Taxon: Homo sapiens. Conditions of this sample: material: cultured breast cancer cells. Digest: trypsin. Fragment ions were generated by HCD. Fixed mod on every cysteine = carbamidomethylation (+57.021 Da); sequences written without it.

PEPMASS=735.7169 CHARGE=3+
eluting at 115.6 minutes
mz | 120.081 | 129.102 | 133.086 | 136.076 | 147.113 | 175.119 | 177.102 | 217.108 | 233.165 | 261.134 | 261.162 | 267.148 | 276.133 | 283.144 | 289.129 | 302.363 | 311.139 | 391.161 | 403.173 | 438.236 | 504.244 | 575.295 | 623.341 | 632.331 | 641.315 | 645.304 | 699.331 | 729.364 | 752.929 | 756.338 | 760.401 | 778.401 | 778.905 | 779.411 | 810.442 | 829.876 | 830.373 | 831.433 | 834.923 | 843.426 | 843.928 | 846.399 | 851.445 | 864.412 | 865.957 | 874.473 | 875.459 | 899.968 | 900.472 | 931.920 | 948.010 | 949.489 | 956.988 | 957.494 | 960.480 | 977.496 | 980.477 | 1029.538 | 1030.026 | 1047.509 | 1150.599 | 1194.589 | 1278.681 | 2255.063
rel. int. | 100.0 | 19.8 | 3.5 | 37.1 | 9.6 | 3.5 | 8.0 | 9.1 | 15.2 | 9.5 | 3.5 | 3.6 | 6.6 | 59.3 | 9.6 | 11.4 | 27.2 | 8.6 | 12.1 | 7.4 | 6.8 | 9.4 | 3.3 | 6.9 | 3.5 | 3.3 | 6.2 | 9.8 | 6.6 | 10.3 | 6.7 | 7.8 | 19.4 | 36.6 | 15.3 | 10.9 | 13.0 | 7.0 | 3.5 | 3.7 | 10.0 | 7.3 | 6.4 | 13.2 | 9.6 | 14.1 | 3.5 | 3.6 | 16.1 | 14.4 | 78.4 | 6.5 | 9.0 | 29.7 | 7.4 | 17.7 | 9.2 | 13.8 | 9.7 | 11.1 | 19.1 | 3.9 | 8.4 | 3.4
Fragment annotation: 147.113 y1 +K; 438.236 y3 +YQ; 575.295 y4 +H; 851.445 y6 +YL; 980.477 y7 +E; 1150.599 y9 +GI; 1278.681 y10 +K; 752.929 y12^2 +LI; 810.442 y13^2 +D; 874.473 y14^2 +Q; 948.010 y15^2 +F; 1029.538 y16^2 +Y; 311.139 b2 +FY; 1030.026 b16^2; 129.102 y1-H2O; 865.957 y14-NH3^2; 875.459 b14-H2O^2; 956.988 b15-H2O^2; 283.144 a2; 276.133 internal FQ; 391.161 internal FQD; 504.244 internal FQDL; 120.081 imm. F; 136.076 imm. Y
Plausible peptides:
- FYFQDLIKGIEYLHYQK | almost certain, 99%
Calculated monoisotopic mass: 2204.1306 Da
Error: -0.8 ppm
Intensity explained: 56%
Backbone bonds with an ion: 12 of 16
Protein's organism: Homo sapiens
Neutral mass: 2204.129 Da
Stretches of unproven order: G9-I10, Y12-L13, Y15-Q16